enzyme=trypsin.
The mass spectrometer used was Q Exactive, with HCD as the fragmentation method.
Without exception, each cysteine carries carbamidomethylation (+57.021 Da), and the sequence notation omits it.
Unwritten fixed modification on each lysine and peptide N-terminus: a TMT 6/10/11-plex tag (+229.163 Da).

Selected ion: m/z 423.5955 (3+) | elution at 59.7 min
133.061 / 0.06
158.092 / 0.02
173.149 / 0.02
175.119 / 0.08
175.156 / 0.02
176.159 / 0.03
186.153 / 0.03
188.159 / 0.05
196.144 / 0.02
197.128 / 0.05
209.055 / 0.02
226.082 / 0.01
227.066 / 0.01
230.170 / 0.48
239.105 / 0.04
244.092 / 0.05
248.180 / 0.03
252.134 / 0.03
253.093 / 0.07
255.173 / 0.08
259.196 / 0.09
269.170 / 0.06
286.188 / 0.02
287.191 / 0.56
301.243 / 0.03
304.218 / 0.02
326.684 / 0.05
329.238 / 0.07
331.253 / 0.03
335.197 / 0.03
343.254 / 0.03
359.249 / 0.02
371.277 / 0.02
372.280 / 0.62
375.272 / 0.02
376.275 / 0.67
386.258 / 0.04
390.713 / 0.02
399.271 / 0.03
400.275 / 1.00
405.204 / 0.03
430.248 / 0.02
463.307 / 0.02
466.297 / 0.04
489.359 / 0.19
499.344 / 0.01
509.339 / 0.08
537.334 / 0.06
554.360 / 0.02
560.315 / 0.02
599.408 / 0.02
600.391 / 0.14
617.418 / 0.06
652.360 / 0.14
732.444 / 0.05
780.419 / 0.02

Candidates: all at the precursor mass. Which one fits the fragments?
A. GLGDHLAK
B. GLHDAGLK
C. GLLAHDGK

It is B, GLHDAGLK.

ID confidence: 98%
Peaks accounted for: {"whole tag": 230.170, "DAG internal": 244.092, "HD internal": 253.093, "a1": 259.196, "b3²⁺": 269.170, "b1": 287.191, "b4²⁺": 326.684, "y1-NH3": 359.249, "a2": 372.280, "y1": 376.275, "b6²⁺": 390.713, "b2": 400.275, "y2": 489.359, "a3": 509.339, "b3": 537.334, "y4-H2O": 599.408, "y4-NH3": 600.391, "y4": 617.418, "b4": 652.360, "y5": 732.444, "b6": 780.419}